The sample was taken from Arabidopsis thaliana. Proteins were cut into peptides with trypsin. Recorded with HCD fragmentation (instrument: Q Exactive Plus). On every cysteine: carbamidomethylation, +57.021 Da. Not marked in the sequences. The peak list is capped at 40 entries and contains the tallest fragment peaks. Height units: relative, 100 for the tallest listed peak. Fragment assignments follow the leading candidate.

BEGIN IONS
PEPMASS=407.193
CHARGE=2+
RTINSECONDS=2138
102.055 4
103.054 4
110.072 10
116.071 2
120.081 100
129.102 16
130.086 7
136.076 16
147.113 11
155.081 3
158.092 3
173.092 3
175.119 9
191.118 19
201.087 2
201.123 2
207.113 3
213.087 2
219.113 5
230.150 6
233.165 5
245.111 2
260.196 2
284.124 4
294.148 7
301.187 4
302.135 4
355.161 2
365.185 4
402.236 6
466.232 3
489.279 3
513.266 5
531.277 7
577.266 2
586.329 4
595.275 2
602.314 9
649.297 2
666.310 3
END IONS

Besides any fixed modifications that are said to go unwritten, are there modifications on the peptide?
Yes. What should be reported: oxidation on M6.

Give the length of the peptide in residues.
The peptide has 7 residues.

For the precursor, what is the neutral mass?
812.371 Da, where the mass equals 2 times (m/z − 1.00728).

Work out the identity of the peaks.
{"120.081": "immonium F", "191.118": "a(2)+", "129.102": "y(1)-H2O+", "147.113": "y(1)+", "602.314": "y(6)-CH4SO+", "130.086": "y(1)-NH3+", "294.148": "y(2)+", "531.277": "y(5)-CH4SO+", "402.236": "y(4)-CH4SO+", "230.150": "y(2)-CH4SO+", "219.113": "b(2)+", "102.055": "immonium E", "301.187": "y(3)-CH4SO+", "284.124": "internal AET-H2O", "302.135": "internal AET", "365.185": "y(3)+", "173.092": "internal TA", "466.232": "y(4)+", "666.310": "y(6)+", "155.081": "internal TA-H2O", "595.275": "y(5)+", "201.087": "internal AE", "577.266": "y(5)-H2O+"}

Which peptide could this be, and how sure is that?
FAETAM[Oxidation]K (prob. 0.99)

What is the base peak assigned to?
The annotation at m/z 120.081 is immonium F, which stands for the immonium ion of phenylalanine.